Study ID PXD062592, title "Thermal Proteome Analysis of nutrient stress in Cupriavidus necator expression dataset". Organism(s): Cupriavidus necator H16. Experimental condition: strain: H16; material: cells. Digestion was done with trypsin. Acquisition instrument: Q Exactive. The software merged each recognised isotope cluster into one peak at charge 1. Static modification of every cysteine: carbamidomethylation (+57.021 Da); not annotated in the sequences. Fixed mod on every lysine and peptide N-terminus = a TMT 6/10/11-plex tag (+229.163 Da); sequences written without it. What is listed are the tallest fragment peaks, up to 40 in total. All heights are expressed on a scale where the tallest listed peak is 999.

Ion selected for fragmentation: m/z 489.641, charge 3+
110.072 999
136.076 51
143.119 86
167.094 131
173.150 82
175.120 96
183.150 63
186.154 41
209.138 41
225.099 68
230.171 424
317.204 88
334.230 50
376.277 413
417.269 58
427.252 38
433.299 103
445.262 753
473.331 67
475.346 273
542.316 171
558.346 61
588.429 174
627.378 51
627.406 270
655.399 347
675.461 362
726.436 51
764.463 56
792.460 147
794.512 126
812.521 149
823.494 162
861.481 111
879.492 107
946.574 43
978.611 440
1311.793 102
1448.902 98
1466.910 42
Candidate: SQPIHSLVK, 0.99
Elemental formula: C61[13C]8H117N15[15N]2O17 | Monoisotopic mass: 1465.9022 Da | Bond coverage: 8 of 8 | Protein match: Large ribosomal subunit protein uL6 (rplF, Q0K634) | Protein positions: 34-42 | Taxon: Cupriavidus necator | Neutral mass: 1465.901 Da | Termini: one end was not made by the enzyme
Identified fragments:
m/z 110.072: H immonium
m/z 445.262: b2
m/z 230.171: cleaved tag
m/z 376.277: y1
m/z 675.461: y4
m/z 655.399: b4
m/z 475.346: y2
m/z 627.406: a4
m/z 588.429: y3
m/z 542.316: b3
m/z 812.521: y5
m/z 792.460: b5
m/z 794.512: y5-H2O
m/z 861.481: b6-H2O
m/z 879.492: b6
m/z 317.204: b1
m/z 225.099: int. HS
m/z 417.269: a2
m/z 764.463: a5
m/z 1466.910: precursor
m/z 427.252: b2-H2O